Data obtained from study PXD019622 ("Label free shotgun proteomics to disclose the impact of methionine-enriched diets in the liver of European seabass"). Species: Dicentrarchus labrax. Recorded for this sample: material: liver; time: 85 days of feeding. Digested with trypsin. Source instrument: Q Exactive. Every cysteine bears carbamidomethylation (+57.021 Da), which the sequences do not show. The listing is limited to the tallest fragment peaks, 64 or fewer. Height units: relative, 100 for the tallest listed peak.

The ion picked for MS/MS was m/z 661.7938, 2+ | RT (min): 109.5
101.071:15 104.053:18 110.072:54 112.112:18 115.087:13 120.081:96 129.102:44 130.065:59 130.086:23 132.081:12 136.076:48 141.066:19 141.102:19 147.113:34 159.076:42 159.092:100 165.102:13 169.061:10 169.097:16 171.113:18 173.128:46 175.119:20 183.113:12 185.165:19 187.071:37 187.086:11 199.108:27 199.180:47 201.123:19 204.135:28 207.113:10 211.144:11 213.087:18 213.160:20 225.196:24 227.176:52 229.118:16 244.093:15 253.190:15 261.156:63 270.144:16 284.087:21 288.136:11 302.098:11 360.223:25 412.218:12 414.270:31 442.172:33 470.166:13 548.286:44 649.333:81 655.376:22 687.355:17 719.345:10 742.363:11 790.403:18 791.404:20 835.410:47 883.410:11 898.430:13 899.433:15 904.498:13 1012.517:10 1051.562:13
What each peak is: immonium W 159.09, y7+ 649.33, y3+ 261.16, y8+ 835.41, y1-H2O+ 129.10, y6+ 548.29, a2+ 159.08, b2+ 187.07, y1+ 147.11, y2+ 204.14, y4+ 360.22, y1-NH3+ 130.09, b3-H2O+ 284.09, immonium M 104.05, b4-H2O+ 470.17, internal GMV 288.14, b3+ 302.10, b2-H2O+ 169.06
Ranking:
1. EGDWWTGMVGGK, 99%
Mods: none
Calculated monoisotopic mass: 1321.5761 Da
Precursor mass error: -2.3 ppm
Explained intensity: 38%
From protein: Intersectin-1 (itsn1, A0A8C4GZX9)
Residues: 1103-1114
Organism: Dicentrarchus labrax
Neutral mass: 1321.573 Da